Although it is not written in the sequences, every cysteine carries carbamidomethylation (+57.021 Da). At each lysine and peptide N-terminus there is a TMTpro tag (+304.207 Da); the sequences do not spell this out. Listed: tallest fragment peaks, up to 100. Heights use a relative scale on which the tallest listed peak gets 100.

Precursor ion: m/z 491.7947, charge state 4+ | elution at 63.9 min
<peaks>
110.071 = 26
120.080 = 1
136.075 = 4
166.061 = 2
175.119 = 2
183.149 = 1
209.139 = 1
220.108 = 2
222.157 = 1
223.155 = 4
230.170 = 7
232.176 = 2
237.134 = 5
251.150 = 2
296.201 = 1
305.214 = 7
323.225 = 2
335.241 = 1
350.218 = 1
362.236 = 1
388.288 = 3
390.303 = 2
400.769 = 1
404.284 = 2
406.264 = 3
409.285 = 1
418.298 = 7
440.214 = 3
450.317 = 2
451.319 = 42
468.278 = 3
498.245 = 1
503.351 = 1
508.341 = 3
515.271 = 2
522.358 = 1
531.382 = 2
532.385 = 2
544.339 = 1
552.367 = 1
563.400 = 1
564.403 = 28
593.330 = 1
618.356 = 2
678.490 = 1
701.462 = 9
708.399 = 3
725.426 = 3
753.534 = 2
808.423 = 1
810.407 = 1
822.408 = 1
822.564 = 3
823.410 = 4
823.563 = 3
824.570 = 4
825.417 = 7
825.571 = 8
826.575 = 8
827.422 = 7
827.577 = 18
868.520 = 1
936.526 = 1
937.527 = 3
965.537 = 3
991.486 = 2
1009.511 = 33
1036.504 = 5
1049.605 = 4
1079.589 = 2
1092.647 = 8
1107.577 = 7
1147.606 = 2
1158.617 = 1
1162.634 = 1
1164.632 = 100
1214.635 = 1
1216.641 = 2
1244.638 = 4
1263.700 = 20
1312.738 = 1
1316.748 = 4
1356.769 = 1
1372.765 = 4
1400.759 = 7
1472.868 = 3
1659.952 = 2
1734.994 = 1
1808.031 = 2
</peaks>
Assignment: TYRPLNDVHIK (0.99)
Theoretical neutral mass: 1963.1500 Da; Precursor error: -0.2 ppm; Share of listed intensity explained: 56%; Bond coverage: 7 of 10; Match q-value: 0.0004; Protein match: Peptidyl-prolyl cis-trans isomerase-like 3 (Ppil3, Q9D6L8); Organism: Mus musculus; Measured neutral mass: 1963.150 Da; Residues whose order the peaks leave open: Y2-R3, P4-N6
Identified fragments: 451.319 = y1 | 564.403 = y2 | 701.462 = y3 | 400.769 = y4^2 | 406.264 = b1 | 725.426 = b3 | 1049.605 = b6 | 1164.632 = b7 | 1263.700 = b8 | 1400.759 = b9 | 708.399 = b3-NH3 | 1147.606 = b7-NH3 | 1372.765 = a9 | 209.139 = internal-VH-CO | 223.155 = internal-HI-CO | 237.134 = internal-VH | 251.150 = internal-HI | 350.218 = internal-VHI | 440.214 = internal-PLND | 110.071 = imm(H) | 136.075 = imm(Y) | 305.214 = whole tag

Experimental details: Species sampled: Mus musculus. Recorded for this sample: material: chondrocytes; extract: total protein (unenriched); fraction: 11. The proteins had been digested by trypsin. What were the spectra measured on? Orbitrap Fusion Lumos.